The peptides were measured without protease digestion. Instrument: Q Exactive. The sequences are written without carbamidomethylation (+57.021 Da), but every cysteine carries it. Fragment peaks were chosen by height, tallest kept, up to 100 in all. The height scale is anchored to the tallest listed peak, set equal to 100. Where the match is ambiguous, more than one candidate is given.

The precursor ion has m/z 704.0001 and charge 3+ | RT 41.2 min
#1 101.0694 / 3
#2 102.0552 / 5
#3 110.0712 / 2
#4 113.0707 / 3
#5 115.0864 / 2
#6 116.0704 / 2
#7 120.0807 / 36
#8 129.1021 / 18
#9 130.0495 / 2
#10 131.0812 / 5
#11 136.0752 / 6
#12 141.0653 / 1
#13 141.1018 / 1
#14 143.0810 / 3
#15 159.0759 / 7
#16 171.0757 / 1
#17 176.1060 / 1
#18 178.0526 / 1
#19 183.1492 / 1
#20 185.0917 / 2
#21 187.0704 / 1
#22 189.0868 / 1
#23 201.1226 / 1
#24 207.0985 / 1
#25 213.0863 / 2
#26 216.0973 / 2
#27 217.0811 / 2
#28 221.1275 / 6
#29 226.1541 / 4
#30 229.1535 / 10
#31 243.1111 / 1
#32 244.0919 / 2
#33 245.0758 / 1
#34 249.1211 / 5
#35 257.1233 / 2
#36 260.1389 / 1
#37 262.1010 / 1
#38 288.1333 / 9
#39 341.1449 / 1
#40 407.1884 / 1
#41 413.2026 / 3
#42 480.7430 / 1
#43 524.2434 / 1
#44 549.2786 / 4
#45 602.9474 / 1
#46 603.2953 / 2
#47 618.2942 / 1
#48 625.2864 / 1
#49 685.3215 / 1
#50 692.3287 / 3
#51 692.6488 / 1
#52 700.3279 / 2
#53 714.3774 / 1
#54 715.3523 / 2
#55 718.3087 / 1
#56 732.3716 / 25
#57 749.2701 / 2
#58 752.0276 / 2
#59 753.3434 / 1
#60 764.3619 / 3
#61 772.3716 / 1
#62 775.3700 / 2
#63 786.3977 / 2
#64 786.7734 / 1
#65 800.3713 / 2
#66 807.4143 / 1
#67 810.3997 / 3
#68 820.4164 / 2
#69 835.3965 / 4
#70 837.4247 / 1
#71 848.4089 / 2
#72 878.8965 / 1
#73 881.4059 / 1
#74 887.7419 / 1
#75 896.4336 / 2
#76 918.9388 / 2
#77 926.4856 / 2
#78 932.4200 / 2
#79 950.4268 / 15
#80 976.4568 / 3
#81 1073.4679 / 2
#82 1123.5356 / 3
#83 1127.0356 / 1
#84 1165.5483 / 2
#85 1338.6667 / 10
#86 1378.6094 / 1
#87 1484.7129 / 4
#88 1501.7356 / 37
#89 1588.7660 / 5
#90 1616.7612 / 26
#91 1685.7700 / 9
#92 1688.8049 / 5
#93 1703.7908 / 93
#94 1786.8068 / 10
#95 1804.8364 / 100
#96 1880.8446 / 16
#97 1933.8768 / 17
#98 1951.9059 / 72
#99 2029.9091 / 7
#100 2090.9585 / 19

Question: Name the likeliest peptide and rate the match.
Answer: GTFTSDYSKYLDSRRAQD
Probability correct: 99%

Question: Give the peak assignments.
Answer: 1804.84 y15, 1703.79 y14, 1951.91 y16, 1501.74 y12, 120.08 imm F, 1616.76 y13, 732.37 y6, 1933.88 y16-18, 1338.67 y11, 288.13 b3-18, 1685.77 y14-18, 159.08 b2, 136.08 imm Y, 221.13 int TF-28, 131.08 a2, 249.12 int TF, 1484.71 y12-17, 976.46 y16^2, 101.07 imm Q, 1123.54 y9, 800.37 y13-17^2, 715.35 y6-17, 244.09 y2-18, 189.09 int TS, 141.07 b2-18, 171.08 int TS-18, 407.19 b4, 245.08 y2-17, 262.10 y2, 1378.61 b12, 480.74 y8^2
Looks chimeric with: RSFSASQADPLSDPDQM[Oxidation]NE, 3+, precursor 704.31. Ions: 549.28 b5, 749.27 y6, 764.36 b7, 835.40 b8, 950.43 b9